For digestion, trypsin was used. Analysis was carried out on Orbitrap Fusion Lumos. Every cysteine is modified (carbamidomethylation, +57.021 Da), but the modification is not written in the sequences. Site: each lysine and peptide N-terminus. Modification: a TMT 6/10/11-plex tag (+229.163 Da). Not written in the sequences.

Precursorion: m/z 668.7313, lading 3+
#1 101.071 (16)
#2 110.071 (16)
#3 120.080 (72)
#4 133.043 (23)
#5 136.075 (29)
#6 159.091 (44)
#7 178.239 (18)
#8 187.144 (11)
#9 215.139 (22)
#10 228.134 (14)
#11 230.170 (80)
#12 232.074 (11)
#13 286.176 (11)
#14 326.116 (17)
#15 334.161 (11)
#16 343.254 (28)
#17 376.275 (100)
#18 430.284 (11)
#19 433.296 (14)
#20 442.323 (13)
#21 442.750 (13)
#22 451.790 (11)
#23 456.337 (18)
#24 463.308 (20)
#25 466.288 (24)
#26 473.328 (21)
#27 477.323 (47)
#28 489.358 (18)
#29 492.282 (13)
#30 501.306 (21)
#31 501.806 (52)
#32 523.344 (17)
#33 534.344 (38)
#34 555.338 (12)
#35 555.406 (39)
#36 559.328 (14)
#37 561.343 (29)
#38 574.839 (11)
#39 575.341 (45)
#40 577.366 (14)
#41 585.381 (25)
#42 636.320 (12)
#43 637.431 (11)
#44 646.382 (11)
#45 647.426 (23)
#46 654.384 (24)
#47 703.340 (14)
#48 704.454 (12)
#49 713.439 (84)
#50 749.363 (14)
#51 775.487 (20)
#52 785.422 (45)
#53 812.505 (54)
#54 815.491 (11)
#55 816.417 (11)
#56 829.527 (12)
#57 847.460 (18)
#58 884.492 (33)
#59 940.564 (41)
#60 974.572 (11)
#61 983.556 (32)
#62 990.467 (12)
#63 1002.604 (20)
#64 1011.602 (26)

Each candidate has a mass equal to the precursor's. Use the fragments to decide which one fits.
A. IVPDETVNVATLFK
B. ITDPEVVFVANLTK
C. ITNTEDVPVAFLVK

B: ITDPEVVFVANLTK. For the b and y ions, the match counts are 6 for A, 9 for B and 2 for C.

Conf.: 99%
Peaks accounted for: y1+ (376.275); y2+ (477.323); y4+ (704.454); y5+ (775.487); b1+ (343.254); b3+ (559.328); b5+ (785.422); b6+ (884.492); b7+ (983.556); imm(F) (120.080); intact tag (230.170)